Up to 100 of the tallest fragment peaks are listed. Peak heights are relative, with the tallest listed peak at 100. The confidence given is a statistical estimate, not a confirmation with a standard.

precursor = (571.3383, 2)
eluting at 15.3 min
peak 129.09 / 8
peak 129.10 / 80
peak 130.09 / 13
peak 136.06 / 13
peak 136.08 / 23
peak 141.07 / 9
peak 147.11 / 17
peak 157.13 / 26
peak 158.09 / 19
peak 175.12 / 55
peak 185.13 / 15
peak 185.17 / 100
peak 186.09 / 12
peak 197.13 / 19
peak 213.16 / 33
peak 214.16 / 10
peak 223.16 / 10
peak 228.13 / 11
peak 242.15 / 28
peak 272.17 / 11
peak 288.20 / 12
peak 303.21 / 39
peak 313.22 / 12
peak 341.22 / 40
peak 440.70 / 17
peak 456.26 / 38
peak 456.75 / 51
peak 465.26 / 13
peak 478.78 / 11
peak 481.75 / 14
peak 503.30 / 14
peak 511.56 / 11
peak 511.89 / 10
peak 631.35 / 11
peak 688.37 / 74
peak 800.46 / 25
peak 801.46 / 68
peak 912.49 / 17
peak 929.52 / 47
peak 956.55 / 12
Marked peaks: {"y1-NH3": 158.09, "y1": 175.12, "a2": 185.17, "internal GQ": 186.09, "b2": 213.16, "internal QL-CO": 214.16, "internal VQ": 228.13, "internal QL": 242.15, "y2": 303.21, "a3": 313.22, "b3": 341.22, "y8-H2O++": 456.26, "y8-NH3++": 456.75, "y8++": 465.26, "y4": 503.30, "y5": 631.35, "y6": 688.37, "y7": 801.46, "y8-NH3": 912.49, "y8": 929.52}
Sequences that fit:
#1 LVQLGQAEKR [very high]
Modifications: none | Theoretical neutral mass: 1140.6615 Da | Precursor mass error: +0.5 ppm | Intensity explained: 66% | Cleavages seen: 7 of 9 | Protein: Ubiquinone biosynthesis protein COQ9, mitochondrial (Coq9, Q8K1Z0) | Location: 162-171 | Species: Mus musculus

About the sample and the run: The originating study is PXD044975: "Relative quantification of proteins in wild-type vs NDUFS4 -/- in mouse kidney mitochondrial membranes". This one is from Mus musculus. Conditions of this sample: material: kidney mitochondrial membranes; genotype: wild type; health: healthy; time: age 4-5 weeks. enzyme=trypsin. The measurements used Q Exactive HF as the mass spectrometer and HCD for fragmentation.